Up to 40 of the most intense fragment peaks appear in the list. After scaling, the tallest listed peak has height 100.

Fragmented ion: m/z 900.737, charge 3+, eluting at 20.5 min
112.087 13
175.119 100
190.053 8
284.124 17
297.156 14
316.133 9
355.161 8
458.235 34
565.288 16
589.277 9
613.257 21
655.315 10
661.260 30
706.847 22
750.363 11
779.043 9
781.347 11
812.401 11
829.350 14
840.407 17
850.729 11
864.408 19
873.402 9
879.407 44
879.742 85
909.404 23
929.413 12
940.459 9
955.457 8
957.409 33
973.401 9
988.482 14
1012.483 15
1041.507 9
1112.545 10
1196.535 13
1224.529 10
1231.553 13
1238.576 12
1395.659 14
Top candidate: [Acetyl]-M[Oxidation]ESRDPAQPMSPGEATQSGARPADR
Conf.: tentative, 60%
Could also be: [Acetyl]-MESRDPAQPM[Oxidation]SPGEATQSGARPADR [speculative, 30%]
Protein: Myb-binding protein 1A (MYBBP1A, Q9BQG0)
Peak annotations for the leading candidate:
| m/z | ion |
|---|---|
| 175.119 | y1 |
| 879.742 | parent-CH4SO+++ isotope |
| 879.407 | parent-CH4SO+++ |
| 458.235 | y4 |
| 909.404 | b8-CH4SO |
| 706.847 | y14++ |
| 613.257 | b5-CH4SO |
| 864.408 | y17++ |
| 284.124 | internal DPA |
| 565.288 | y11++ |
| 1012.483 | y20++ |
| 1395.659 | y14-NH3 |
| 297.156 | internal PAQ |
| 112.087 | imm. R-NH3 |
| 812.401 | y8-NH3 |
| 750.363 | y15++ |
| 781.347 | b7-CH4SO |
| 1112.545 | y11-NH3 |
| 1224.529 | b11-CH4SO |
| 940.459 | y9-NH3 |
| 973.401 | b8 |
| 1041.507 | y10-NH3 |
| 316.133 | internal PMS |
| 355.161 | internal PGEA |
| 190.053 | b1 |

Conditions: Sample origin: Homo sapiens. Sample details: strain: LNCaP; material: nuclear lysate. The protease here was trypsin. Peptides were fragmented with HCD and the spectra were recorded on Orbitrap Exploris 480.